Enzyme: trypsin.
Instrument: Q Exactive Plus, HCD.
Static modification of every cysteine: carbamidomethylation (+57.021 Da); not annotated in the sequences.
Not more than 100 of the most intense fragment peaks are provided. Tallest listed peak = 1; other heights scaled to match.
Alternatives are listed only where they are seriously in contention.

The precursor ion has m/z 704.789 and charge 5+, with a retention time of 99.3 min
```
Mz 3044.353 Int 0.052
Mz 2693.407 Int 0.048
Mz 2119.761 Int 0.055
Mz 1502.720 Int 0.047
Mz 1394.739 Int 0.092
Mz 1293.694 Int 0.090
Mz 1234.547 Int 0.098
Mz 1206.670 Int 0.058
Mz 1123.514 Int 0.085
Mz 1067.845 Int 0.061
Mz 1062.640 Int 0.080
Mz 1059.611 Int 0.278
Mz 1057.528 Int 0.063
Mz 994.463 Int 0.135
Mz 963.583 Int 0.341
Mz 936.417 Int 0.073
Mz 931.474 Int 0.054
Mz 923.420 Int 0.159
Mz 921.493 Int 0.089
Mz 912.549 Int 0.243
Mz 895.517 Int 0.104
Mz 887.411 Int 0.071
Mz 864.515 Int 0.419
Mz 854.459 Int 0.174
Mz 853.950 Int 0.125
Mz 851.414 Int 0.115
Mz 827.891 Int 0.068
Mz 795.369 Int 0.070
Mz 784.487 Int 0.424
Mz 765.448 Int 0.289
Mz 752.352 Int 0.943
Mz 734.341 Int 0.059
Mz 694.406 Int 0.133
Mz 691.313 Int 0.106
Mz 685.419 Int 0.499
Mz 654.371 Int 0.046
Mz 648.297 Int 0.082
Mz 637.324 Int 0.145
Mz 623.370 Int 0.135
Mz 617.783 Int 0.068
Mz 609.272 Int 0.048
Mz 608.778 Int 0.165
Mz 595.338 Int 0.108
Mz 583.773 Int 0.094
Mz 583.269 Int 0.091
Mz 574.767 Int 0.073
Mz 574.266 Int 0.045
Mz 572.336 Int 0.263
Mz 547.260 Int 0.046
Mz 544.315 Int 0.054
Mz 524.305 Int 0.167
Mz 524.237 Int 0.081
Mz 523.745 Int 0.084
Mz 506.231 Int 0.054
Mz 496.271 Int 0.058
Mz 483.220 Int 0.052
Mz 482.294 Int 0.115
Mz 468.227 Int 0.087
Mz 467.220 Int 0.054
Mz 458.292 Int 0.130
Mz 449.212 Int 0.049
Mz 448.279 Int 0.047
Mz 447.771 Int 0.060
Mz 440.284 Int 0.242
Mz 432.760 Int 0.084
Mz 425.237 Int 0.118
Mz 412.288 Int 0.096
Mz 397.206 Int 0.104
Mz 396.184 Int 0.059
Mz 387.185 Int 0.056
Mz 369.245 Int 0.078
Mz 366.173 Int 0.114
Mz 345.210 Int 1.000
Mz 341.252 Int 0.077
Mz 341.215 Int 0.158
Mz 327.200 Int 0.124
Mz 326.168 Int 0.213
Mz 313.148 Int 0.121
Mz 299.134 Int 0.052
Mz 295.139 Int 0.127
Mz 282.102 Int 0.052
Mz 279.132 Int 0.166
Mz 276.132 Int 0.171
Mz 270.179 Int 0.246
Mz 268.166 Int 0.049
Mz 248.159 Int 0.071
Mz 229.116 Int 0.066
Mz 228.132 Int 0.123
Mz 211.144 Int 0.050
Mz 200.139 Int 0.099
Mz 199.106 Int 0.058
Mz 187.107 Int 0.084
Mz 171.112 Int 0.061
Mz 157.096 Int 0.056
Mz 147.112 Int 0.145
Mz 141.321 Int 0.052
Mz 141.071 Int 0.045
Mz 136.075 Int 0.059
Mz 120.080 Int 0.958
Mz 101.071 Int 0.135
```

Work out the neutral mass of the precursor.
The calculation (m/z − 1.00728) × 5 returns 3518.909 Da.

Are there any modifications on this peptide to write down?
Modifications to report: none.

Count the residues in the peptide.
34 amino acid residues.

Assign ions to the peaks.
147.112  y1 +K
248.159  y2 +T
345.210  y3 +P
458.292  y4 +I
572.336  y5 +N
685.419  y6 +L
784.487  y7 +V
912.549  y8 +Q
1059.611  y9 +F
1206.670  y10 +F
1293.694  y11 +S
1394.739  y12 +T
853.950  y15^2 +PSQ
157.096  b2 +VG
270.179  b3 +L
369.245  b4 +V
440.284  b5 +A
765.448  b8 +PID
864.515  b9 +V
963.583  b10 +V
1062.640  b11 +V
327.200  y3-H2O
895.517  y8-NH3
447.771  y8-H2O^2
595.338  y10-NH3^2
341.252  a4
412.288  a5
171.112  internal-GL
199.106  internal-PT
200.139  internal-QV-CO
211.144  internal-PI
228.132  internal-QV
229.116  internal-ID
268.166  internal-VAP
276.132  internal-FQ
295.139  internal-PSQ-H2O
313.148  internal-PSQ
326.168  internal-PID
341.215  internal-QVL
366.173  internal-PPGN
387.185  internal-TGLD
397.206  internal-APID
425.237  internal-PIDV
467.220  internal-PPGNT
483.220  internal-TSFF
524.305  internal-PIDVV
623.370  internal-PIDVVV
648.297  internal-PSQTSF
101.071  imm Q
120.080  imm F
854.459  y15^2+i

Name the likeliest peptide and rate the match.
VGLVAPIDVVVPPGNTGLDPSQTSFFQVLNIPTK (99%)

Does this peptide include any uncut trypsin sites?
There are none.